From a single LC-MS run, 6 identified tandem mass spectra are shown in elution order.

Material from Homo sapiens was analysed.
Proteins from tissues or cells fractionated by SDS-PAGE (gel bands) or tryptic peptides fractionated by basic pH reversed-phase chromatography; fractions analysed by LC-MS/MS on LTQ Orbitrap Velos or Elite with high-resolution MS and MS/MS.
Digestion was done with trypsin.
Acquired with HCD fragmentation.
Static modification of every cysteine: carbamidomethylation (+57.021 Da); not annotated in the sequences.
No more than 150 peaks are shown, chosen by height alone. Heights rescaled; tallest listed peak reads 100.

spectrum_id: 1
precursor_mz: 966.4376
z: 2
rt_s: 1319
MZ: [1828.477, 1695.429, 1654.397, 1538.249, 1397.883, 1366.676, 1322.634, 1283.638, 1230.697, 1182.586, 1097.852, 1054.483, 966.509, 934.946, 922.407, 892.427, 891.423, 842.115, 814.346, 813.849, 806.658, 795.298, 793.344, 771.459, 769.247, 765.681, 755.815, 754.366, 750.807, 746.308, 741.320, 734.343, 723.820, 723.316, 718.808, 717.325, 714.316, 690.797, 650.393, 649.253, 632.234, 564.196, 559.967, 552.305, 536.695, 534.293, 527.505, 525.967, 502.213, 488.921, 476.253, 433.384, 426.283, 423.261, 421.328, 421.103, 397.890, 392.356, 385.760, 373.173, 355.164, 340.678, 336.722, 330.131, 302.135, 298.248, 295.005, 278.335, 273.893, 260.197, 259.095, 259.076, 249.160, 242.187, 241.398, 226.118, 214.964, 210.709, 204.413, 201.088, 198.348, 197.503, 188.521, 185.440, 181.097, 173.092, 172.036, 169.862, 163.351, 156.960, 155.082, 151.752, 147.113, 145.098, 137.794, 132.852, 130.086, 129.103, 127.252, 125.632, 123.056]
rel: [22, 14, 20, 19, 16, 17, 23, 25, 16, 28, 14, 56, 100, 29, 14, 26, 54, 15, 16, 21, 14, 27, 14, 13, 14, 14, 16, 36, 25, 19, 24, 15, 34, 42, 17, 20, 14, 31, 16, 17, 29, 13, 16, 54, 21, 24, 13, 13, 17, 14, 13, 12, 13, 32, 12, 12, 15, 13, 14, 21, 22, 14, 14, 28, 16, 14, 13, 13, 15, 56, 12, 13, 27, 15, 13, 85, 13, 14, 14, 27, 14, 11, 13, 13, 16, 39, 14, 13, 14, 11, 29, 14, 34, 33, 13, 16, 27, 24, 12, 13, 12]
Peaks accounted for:
mz,ion
147.113,y(1) +K
260.197,y(2) +I
423.261,y(3) +Y
552.305,y(4) +E
754.366,y(6) +SD
891.423,y(7) +H
1054.483,y(8) +Y
1182.586,y(9) +K
1283.638,y(10) +T
173.092,b(2) +AT
373.173,b(4) +AE
502.213,b(5) +E
649.253,b(6) +M[+15.9949]
690.797,b(12)++
129.103,y(1)-H2O
130.086,y(1)-NH3
242.187,y(2)-H2O
534.293,y(4)-H2O
1366.676,y(11)-CH4SO
922.407,y(15)-NH3++
155.082,b(2)-H2O
226.118,b(3)-H2O
355.164,b(4)-H2O
746.308,b(13)-H2O++
145.098,a(2)
302.135,int(TAE)
330.131,int(AEE)
892.427,y(7) iso1
Candidate: ATAEEM[+15.9949]TKYHSDEYIK [almost certain, 99%]
Formula: C83H126N20O31S

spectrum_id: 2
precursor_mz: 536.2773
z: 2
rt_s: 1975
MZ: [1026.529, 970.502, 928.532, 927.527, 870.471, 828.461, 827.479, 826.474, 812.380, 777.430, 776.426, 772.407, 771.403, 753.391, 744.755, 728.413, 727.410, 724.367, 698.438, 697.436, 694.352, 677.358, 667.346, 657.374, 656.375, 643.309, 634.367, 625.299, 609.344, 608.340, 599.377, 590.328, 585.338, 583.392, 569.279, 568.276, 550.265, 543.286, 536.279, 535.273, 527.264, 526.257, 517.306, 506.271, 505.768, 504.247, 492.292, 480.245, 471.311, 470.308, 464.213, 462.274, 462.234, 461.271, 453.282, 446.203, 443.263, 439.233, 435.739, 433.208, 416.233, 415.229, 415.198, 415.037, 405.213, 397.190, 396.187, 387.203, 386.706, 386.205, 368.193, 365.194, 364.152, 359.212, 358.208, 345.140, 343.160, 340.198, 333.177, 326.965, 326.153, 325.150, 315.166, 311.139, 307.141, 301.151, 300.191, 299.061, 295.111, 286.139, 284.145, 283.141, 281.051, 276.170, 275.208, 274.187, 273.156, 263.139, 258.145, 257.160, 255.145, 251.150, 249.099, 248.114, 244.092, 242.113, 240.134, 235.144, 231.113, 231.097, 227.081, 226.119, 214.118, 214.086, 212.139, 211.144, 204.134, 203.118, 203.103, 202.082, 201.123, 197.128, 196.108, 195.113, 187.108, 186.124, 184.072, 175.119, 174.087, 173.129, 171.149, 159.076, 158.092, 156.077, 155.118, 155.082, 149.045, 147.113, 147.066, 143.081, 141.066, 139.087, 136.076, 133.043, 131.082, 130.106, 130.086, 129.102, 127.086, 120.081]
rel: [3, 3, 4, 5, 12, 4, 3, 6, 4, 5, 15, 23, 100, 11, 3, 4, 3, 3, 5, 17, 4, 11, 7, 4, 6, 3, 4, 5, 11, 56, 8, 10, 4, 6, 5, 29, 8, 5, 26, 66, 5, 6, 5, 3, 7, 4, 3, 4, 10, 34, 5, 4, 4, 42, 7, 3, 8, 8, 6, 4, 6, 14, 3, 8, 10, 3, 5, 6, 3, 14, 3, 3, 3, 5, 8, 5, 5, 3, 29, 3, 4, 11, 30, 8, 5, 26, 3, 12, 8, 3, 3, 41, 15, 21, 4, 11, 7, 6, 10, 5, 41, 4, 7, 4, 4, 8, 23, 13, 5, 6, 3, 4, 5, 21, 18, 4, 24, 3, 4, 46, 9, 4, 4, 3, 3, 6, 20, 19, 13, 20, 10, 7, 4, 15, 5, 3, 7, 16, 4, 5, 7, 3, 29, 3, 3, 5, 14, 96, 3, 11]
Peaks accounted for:
mz,ion
147.113,y(1) +K
204.134,y(2) +G
333.177,y(3) +E
461.271,y(4) +K
608.340,y(5) +F
771.403,y(6) +Y
386.205,y(6)++
870.471,y(7) +V
435.739,y(7)++
202.082,b(2) +[+43.0058]-GT
301.151,b(3) +V
464.213,b(4) +Y
129.102,y(1)-H2O
130.086,y(1)-NH3
186.124,y(2)-H2O
187.108,y(2)-NH3
315.166,y(3)-H2O
443.263,y(4)-H2O
590.328,y(5)-H2O
753.391,y(6)-H2O
184.072,b(2)-H2O
283.141,b(3)-H2O
446.203,b(4)-H2O
174.087,a(2)
273.156,a(3)
536.279,precursor++
173.129,int(TV-CO)
201.123,int(TV)
235.144,int(VY-CO)
240.134,int(KE-H2O)
258.145,int(KE)
263.139,int(VY)
276.170,int(FK)
311.139,int(YF)
387.203,int(FKE-H2O)
405.213,int(FKE)
439.233,int(YFK)
462.234,int(FKEG)
568.276,int(YFKE)
120.081,immonium F
136.076,immonium Y
130.106,y(1)-H2O iso1
284.145,b(3)-H2O iso1
386.706,y(6)++ iso1
462.274,y(4) iso1
569.279,int(YFKE) iso1
609.344,y(5) iso1
772.407,y(6) iso1
Candidate: [+43.0058]-GTVYFKEGK [almost certain, 99%]
Formula: C49H74N12O15

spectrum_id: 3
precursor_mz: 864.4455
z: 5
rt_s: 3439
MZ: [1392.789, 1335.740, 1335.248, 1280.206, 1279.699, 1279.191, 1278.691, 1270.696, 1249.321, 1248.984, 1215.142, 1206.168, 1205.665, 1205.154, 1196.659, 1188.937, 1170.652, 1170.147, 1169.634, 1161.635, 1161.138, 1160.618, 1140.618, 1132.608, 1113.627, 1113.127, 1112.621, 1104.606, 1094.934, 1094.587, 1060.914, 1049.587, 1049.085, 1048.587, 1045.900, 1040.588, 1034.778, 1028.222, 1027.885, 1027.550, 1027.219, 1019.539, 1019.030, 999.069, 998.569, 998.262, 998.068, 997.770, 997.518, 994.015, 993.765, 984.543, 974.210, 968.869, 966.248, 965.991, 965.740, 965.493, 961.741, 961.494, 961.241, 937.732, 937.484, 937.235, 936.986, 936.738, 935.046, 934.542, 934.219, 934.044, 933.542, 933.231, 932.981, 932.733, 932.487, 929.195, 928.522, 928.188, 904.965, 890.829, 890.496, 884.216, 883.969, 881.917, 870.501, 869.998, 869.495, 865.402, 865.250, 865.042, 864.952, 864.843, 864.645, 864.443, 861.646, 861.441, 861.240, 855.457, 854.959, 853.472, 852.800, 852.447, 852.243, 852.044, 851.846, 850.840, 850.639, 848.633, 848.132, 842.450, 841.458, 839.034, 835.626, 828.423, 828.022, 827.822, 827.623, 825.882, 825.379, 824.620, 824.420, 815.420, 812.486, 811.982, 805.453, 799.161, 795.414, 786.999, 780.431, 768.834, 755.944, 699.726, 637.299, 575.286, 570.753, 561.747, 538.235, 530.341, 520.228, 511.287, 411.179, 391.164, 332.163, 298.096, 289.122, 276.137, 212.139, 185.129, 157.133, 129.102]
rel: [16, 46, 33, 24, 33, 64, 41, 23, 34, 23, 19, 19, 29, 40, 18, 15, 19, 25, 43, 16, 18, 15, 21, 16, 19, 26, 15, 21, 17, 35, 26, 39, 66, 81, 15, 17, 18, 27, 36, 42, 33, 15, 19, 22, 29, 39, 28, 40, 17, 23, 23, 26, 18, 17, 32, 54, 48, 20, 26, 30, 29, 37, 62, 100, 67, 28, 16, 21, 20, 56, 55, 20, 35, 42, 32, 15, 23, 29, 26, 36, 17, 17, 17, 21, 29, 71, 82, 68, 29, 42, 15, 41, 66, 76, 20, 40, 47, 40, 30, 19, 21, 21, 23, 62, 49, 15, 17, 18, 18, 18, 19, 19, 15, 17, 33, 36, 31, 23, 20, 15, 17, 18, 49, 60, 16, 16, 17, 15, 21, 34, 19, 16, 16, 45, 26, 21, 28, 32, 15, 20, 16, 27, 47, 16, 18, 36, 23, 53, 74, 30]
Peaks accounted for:
mz,ion
530.341,y(4)
811.982,y(13)++
869.495,y(14)++ +D
933.542,y(15)++ +K
998.068,y(16)++ +E
1048.587,y(17)++ +T
1112.621,y(18)++ +Q
1169.634,y(19)++ +N
1205.154,y(20)++ +A
1278.691,y(21)++ +F
852.800,y(21)+++
1335.248,y(22)++ +L
890.496,y(22)+++
928.188,y(23)+++ +L
1027.219,y(25)+++ +CH
827.623,y(34)^5
185.129,b(2) +AI
332.163,b(3) +M[+15.9949]
575.286,b(5) +KD
520.228,b(9)++
570.753,b(10)++ +T
768.834,b(13)++ +VCH
825.379,b(14)++ +L
881.917,b(15)++ +L
637.299,b(16)+++ +F
129.102,y(1)-H2O
1161.138,y(19)-NH3++
1196.659,y(20)-NH3++
511.287,b(5)-CH4SO
561.747,b(10)-H2O++
157.133,a(2)
864.443,precursor^5
391.164,int(M[+15.9949]KD)
411.179,int(CHL)
812.486,y(13)++ iso1
825.882,b(14)++ iso1
827.822,y(34)^5 iso1
828.022,y(34)^5 iso2
864.645,precursor^5 iso1
864.843,precursor^5 iso2
865.042,precursor^5 iso3
869.998,y(14)++ iso1
870.501,y(14)++ iso2
890.829,y(22)+++ iso1
928.522,y(23)+++ iso1
934.044,y(15)++ iso1
934.542,y(15)++ iso2
935.046,y(15)++ iso3
998.569,y(16)++ iso1
999.069,y(16)++ iso2
1027.550,y(25)+++ iso1
1027.885,y(25)+++ iso2
1028.222,y(25)+++ iso3
1049.085,y(17)++ iso1
1049.587,y(17)++ iso2
1113.127,y(18)++ iso1
1113.627,y(18)++ iso2
1161.635,y(19)-NH3++ iso1
1205.665,y(20)++ iso1
1206.168,y(20)++ iso2
1279.191,y(21)++ iso1
1279.699,y(21)++ iso2
1280.206,y(21)++ iso3
1335.740,y(22)++ iso1
Candidate: AIM[+15.9949]KDPDDHTVCHLLFANQTEKDILLRPELEELRNK [highly likely, 90%]
Formula: C187H305N53O60S2

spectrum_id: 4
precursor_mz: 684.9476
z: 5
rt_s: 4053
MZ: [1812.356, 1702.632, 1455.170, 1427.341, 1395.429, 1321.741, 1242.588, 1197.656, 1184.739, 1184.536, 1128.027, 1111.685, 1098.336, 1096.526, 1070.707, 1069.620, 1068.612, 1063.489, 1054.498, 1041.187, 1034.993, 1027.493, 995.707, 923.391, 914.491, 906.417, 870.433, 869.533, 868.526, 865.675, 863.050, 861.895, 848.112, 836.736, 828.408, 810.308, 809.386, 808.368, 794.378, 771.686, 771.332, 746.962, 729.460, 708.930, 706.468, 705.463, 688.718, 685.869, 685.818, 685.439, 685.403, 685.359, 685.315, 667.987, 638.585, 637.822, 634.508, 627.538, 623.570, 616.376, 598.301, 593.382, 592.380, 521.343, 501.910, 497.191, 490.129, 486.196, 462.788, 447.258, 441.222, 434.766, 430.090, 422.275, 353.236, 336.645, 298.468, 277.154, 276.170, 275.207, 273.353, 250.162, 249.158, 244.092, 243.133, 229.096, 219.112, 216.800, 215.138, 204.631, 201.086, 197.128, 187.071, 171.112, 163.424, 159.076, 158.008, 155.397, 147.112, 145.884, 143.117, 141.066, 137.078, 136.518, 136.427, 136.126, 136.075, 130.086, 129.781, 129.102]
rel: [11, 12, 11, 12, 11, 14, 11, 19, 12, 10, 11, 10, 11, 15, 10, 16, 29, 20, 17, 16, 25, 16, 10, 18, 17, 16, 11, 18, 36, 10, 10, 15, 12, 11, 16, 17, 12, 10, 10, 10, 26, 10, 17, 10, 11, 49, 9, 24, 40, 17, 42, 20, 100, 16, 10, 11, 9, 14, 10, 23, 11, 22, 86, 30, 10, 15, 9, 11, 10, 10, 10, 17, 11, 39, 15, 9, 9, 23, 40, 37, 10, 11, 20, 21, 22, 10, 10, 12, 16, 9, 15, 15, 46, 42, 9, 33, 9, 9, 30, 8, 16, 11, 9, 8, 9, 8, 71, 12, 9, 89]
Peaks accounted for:
mz,ion
147.112,y(1) +K
275.207,y(2) +K
422.275,y(3) +F
521.343,y(4) +V
592.380,y(5) +A
705.463,y(6) +L
353.236,y(6)++
868.526,y(7) +Y
434.766,y(7)++
1068.612,y(9) +AE
1197.656,y(10) +E
1041.187,y(27)+++
171.112,b(2) +LG
129.102,y(1)-H2O
130.086,y(1)-NH3
143.117,a(2)
244.092,int(GEG)
447.258,int(YLAV)
136.075,immonium Y
593.382,y(5) iso1
706.468,y(6) iso1
869.533,y(7) iso1
1069.620,y(9) iso1
Candidate: LGEGEGSMTKEEFAKMKQELEAEYLAVFKK [highly likely, 90%]
Formula: C152H242N36O49S2

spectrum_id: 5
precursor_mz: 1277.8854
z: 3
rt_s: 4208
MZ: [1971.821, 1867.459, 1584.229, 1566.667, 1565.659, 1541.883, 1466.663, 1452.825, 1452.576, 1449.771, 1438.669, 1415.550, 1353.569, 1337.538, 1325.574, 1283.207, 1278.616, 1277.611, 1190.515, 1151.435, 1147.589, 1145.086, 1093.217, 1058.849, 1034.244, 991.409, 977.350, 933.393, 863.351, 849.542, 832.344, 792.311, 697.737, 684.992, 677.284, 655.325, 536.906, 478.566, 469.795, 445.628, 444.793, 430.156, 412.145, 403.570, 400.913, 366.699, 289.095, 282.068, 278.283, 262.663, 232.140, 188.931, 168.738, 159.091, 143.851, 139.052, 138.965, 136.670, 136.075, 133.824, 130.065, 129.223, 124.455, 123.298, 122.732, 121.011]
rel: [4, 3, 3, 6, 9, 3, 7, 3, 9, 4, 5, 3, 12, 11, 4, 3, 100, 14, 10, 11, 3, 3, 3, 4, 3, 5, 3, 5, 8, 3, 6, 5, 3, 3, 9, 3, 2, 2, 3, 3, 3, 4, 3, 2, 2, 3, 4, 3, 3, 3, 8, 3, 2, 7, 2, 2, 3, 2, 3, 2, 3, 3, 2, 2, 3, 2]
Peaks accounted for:
mz,ion
232.140,y(2) +GR
677.284,y(6)
792.311,y(7) +D
863.351,y(8) +A
991.409,y(9) +Q
1151.435,y(10) +C
1337.538,y(12) +SV
1452.576,y(13) +D
1565.659,y(14) +L
832.344,b(7)
933.393,b(8) +T
1190.515,b(10) +WA
1353.569,b(11) +Y
1466.663,b(12) +I
1325.574,a(11)
1438.669,a(12)
289.095,int(CQ)
430.156,int(EGDQ)
136.075,immonium Y
159.091,immonium W
1566.667,y(14) iso1
Candidate: NTRDETDTWAYIAAEGDQEVLDSVCQADENSDGR at M+1 [highly likely, 90%]
Formula: C155H236N46O66S

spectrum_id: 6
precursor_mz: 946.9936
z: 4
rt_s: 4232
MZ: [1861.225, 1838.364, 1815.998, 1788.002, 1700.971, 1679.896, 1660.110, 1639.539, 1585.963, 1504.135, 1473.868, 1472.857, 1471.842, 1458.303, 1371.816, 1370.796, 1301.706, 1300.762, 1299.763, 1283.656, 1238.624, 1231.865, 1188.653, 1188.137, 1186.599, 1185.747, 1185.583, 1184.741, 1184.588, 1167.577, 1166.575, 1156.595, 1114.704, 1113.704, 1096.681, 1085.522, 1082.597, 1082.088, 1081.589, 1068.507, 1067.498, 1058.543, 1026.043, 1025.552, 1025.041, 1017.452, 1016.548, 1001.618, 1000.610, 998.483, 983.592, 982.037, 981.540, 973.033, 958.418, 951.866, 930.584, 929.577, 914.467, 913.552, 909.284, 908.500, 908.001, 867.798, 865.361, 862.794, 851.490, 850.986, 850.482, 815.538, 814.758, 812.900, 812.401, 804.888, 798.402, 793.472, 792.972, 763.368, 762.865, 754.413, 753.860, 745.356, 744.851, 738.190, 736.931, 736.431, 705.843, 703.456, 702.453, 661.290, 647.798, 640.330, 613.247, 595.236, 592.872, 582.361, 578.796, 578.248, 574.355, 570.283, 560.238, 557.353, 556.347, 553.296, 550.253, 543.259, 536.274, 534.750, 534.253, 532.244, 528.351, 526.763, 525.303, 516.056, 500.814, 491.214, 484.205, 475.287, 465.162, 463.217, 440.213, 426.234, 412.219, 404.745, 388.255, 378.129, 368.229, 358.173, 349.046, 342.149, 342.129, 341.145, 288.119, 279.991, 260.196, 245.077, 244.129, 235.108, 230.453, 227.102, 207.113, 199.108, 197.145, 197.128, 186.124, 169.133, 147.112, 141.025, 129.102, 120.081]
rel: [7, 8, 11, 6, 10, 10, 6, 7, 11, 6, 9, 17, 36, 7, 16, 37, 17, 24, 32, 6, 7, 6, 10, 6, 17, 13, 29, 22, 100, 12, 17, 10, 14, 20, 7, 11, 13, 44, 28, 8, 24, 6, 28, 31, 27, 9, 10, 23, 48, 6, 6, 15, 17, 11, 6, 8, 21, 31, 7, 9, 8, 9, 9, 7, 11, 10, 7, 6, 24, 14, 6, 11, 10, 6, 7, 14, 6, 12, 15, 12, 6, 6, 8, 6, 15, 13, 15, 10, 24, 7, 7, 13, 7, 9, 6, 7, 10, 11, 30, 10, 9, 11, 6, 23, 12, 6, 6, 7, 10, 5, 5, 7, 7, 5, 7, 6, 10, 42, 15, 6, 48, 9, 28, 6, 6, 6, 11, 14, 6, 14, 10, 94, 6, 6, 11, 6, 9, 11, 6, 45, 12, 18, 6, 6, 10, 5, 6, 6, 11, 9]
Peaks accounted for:
mz,ion
147.112,y(1) +K
260.196,y(2) +I
388.255,y(3) +Q
475.287,y(4) +S
574.355,y(5) +V
702.453,y(6) +K
815.538,y(7) +L
929.577,y(8) +N
1000.610,y(9) +A
500.814,y(9)++
1113.704,y(10) +L
557.353,y(10)++
1184.741,y(11) +A
592.872,y(11)++
1299.763,y(12) +D
1370.796,y(13) +A
1471.842,y(14) +T
736.431,y(14)++
792.972,y(15)++ +L
850.482,y(16)++ +D
908.001,y(17)++ +D
981.540,y(18)++ +F
1025.041,y(19)++ +S
1081.589,y(20)++ +L
1188.137,y(22)++ +NV
867.798,y(24)+++ +PE
129.102,b(2)++ +KK
582.361,b(5) +EPV
754.413,b(7) +GD
998.483,b(9) +DE
1085.522,b(10) +S
543.259,b(10)++
1184.588,b(11) +V
705.843,b(13)++ +PE
762.865,b(14)++ +N
812.401,b(15)++ +V
556.347,y(5)-H2O
983.592,y(9)-NH3
1096.681,y(10)-NH3
973.033,y(18)-NH3++
1016.548,y(19)-NH3++
368.229,b(3)-H2O
1067.498,b(10)-H2O
534.253,b(10)-H2O++
1166.575,b(11)-H2O
753.860,b(14)-H2O++
169.133,int(PV-CO)
197.128,int(PV)
199.108,int(EP-CO)
207.113,int(SF-CO)
227.102,int(EP)
235.108,int(SF)
245.077,int(DE)
288.119,int(TAD)
341.145,int(PEN)
378.129,int(FDD)
440.213,int(VPEN)
463.217,int(LSFD)
465.162,int(SFDD)
484.205,int(PVGDD)
491.214,int(FDDL)
553.296,int(PENVL)
613.247,int(PVGDDE)
640.330,int(PENVLS)
120.081,immonium F
342.149,int(PEN) iso1
703.456,y(6) iso1
736.931,y(14)++ iso1
763.368,b(14)++ iso1
812.900,b(15)++ iso1
850.986,y(16)++ iso1
851.490,y(16)++ iso2
908.500,y(17)++ iso1
930.584,y(8) iso1
982.037,y(18)++ iso1
1001.618,y(9) iso1
1068.507,b(10)-H2O iso1
1082.088,y(20)++ iso1
1082.597,y(20)++ iso2
1114.704,y(10) iso1
1167.577,b(11)-H2O iso1
1185.583,b(11) iso1
1185.747,y(11) iso1
1300.762,y(12) iso1
1472.857,y(14) iso1
1473.868,y(14) iso2
Candidate: KKEPVGDDESVPENVLSFDDLTADALANLKVSQIK [almost certain, 99%]
Formula: C165H270N42O59